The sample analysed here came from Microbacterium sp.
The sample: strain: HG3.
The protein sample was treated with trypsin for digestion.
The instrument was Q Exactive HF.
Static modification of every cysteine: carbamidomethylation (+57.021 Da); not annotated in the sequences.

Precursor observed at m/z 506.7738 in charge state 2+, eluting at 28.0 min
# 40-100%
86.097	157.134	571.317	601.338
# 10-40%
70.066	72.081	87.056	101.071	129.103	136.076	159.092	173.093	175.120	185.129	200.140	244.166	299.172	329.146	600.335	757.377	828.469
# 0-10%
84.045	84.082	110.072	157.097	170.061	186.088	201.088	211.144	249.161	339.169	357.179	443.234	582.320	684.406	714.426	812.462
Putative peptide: AEQLPEVAR
Reliability: near certain, 98%
PTMs: none; Formula: C43H73N13O15; Precursor error: -1.8 ppm; Bond coverage: 4 of 8; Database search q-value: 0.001
Identified fragments: 70.066 = imm(P), 72.081 = imm(V), 84.045 = imm(E-H2O), 86.097 = imm(L/I), 101.071 = imm(Q), 173.093 = a(2), 175.120 = y(1), 201.088 = b(2), 329.146 = b(3), 571.317 = y(5), 684.406 = y(6), 812.462 = y(7)